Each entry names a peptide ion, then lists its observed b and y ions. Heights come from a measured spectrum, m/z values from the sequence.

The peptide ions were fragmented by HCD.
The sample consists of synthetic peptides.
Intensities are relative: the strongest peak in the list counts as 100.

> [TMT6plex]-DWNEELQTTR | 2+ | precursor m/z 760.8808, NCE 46
175.1190	65	y1
276.1666	14	y2
345.1971	100	b1
377.2143	5	y3
505.2729	5	y4
531.2765	29	b2
618.3569	16	y5
645.3194	54	b3
747.3995	14	y6
774.3620	56	b4
903.4046	44	b5
990.4850	3	y8
1016.4886	4	b6
1176.5643	9	y9

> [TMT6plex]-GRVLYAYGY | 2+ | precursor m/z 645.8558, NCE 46
182.0812	100	y1
239.1026	43	y2
287.1917	15	b1
328.2263	30	b4^2
409.7579	35	b5^2
443.2928	30	b2
445.2765	22	b6^2
542.3612	12	b3
655.4453	30	b4
818.5086	48	b5
889.5457	15	b6

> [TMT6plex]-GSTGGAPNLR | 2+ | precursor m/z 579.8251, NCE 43
175.1190	100	y1
287.1917	18	b1
288.2030	14	y2
374.2237	17	b2
475.2714	7	b3
499.2987	25	y4
532.2928	15	b4
589.3143	80	b5
627.3573	7	y6
660.3514	100	b6
684.3787	15	y7
785.4265	12	y8
871.4471	30	b8
872.4584	21	y9

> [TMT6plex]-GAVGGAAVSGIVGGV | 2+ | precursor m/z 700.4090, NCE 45
118.0863	8	y1
175.1077	9	y2
232.1292	8	y3
287.1917	4	b1
331.1976	2	y4
358.2288	18	b2
457.2972	16	b3
514.3187	9	b4
571.3401	37	b5
642.3773	93	b6
713.4144	100	b7
812.4828	16	b8
899.5148	14	b9
956.5363	21	b10
1069.6204	1	b11

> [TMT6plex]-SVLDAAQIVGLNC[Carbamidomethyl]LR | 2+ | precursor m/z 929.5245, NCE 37
175.1190	40	y1
288.2030	9	y2
317.2022	54	b1
416.2707	47	b2
448.2337	4	y3
529.3547	29	b3
562.2766	7	y4
644.3817	100	b4
675.3607	4	y5
715.4188	29	b5
732.3821	22	y6
786.4559	28	b6
831.4506	21	y7
914.5145	56	b7
944.5346	18	y8
1027.5985	22	b8
1072.5931	16	y9
1126.6670	12	b9
1143.6302	21	y10
1183.6884	10	b10
1214.6674	71	y11
1296.7725	4	b11
1329.6943	28	y12
1442.7784	22	y13
1541.8468	10	y14
1683.9301	7	b14

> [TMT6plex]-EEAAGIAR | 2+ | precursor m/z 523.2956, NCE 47
175.1190	92	y1
246.1561	9	y2
359.2128	14	b1
487.2987	5	y5
488.2554	26	b2
558.3358	20	y6
559.2925	30	b3
630.3297	28	b4
687.3511	100	b5
800.4351	12	b6
871.4723	5	b7

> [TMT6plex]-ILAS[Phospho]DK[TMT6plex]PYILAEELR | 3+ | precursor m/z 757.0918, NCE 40
175.1190	62	y1
288.2030	81	y2
343.2543	72	b1
417.2456	16	y3
456.3383	42	b2
527.3754	15	b3
546.2882	6	y4
583.8329	8	b6^2
617.3253	7	y5
713.8910	5	b8^2
730.9374	100	y10^2
788.4508	6	y11^2
843.4935	8	y7
1006.5568	8	y8
1103.6095	37	y9

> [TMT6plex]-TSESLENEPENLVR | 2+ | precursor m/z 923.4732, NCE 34
175.1190	65	y1
274.1874	9	y2
331.2179	39	b1
387.2714	9	y3
418.2499	20	b2
501.3144	46	y4
547.2925	43	b3
630.3569	2	y5
634.3245	33	b4
727.4097	100	y6
747.4086	27	b5
856.4523	9	y7
876.4512	38	b6
970.4952	24	y8
990.4941	21	b7
1099.5378	12	y9
1119.5367	49	b8
1212.6219	7	y10
1299.6539	15	y11
1345.6321	5	b10
1428.6965	3	y12
1459.6750	3	b11
1515.7285	7	y13
1572.7590	2	b12
1671.8275	2	b13